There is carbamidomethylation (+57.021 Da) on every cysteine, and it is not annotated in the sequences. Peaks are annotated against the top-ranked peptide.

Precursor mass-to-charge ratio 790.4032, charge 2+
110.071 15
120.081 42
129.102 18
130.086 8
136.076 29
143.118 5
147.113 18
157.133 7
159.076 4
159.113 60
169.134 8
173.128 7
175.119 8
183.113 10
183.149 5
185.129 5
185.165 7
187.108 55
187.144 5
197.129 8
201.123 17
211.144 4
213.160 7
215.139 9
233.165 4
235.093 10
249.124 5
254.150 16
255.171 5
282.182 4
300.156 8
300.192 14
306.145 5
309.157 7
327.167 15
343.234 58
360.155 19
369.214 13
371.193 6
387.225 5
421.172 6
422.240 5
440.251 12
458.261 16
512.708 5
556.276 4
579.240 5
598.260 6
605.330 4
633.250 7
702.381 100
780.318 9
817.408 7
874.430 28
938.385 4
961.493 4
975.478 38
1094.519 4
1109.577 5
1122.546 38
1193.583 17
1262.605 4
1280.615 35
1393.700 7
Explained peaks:
702.381 → y6
159.113 → a2
343.234 → y3
187.108 → b2
120.081 → immonium F
975.478 → b10
1122.546 → b11
1280.615 → y12
874.430 → y8
360.155 → internal DPF
147.113 → y1
129.102 → y1-18
1193.583 → y11
201.123 → internal IS
458.261 → b5
300.192 → b3
369.214 → b4-18
440.251 → b5-18
183.113 → internal IS-18
197.129 → internal PV
130.086 → y1-17
169.134 → internal PV-28
173.128 → internal IS-28
817.408 → y7
185.165 → internal VI-28
1393.700 → y13
213.160 → internal VI
421.172 → internal FTGD
249.124 → internal FT
306.145 → internal SAF
387.225 → b4
159.076 → internal SA
556.276 → internal PFDPV
1262.605 → y12-18
605.330 → b6
282.182 → b3-18
Proposed peptide: SVISAFTGDPFDPVK [99%]
Chemical formula: C73H110N16O23; Monoisotopic mass: 1578.7930 Da; Matched intensity: 76%; Cleavages seen: 12 of 14; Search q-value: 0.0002

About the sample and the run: Digested with trypsin. How were the spectra acquired? On Orbitrap Exploris 480, using HCD.